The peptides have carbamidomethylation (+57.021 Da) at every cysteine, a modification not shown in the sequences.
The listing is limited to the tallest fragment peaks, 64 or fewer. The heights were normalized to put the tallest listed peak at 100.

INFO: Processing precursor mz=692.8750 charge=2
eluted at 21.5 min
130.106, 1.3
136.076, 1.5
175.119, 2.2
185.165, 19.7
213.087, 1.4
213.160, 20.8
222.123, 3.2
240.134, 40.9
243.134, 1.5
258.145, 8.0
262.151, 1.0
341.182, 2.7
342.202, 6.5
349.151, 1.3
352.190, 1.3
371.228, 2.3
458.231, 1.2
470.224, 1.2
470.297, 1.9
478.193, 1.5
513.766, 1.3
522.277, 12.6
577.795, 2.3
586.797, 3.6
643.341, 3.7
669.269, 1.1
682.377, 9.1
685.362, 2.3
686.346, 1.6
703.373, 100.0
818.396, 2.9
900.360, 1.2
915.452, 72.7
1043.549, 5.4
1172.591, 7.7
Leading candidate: VLEKPDPGSLSSR (confidence 99%)
Molecular formula: C59H101N17O21
Theoretical neutral mass: 1383.7358 Da
Precursor mass error: -0.2 ppm
Share of listed intensity explained: 97%
Cleavages seen: 8 of 12
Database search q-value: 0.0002
Source protein: Brain-enriched guanylate kinase-associated protein (Begain, Q68EF6)
Residues: 186-198
Neutral mass: 1383.735 Da
Marked peaks: 703.373 = y7; 915.452 = y9; 240.134 = EK-H2O internal; 213.160 = b2; 185.165 = a2; 522.277 = y10^2; 682.377 = b6; 258.145 = EK internal; 1172.591 = y11; 342.202 = b3; 1043.549 = y10; 643.341 = y12^2; 586.797 = y11^2; 818.396 = y8; 341.182 = KPD internal; 685.362 = y7-H2O; 577.795 = y11-H2O^2; 371.228 = LEK internal; 175.119 = y1; 470.297 = b4; 686.346 = y7-NH3; 243.134 = LE internal; 213.087 = PD internal; 513.766 = y10-NH3^2; 352.190 = y7^2; 458.231 = y9^2; 470.224 = EKPD internal; 262.151 = y2

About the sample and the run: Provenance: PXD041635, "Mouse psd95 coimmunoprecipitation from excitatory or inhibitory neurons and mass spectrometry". Species sampled: Mus musculus. Recorded for this sample: genotype: PSD95-GFP knock-in, Cre in CaMKII excitatory neurons; neuron type: excitatory; extract: GFP nanobody pull-down of PSD95 complexes. The peptides come from proteins digested with trypsin. The peptide ions were fragmented by HCD; the mass spectrometer was LTQ.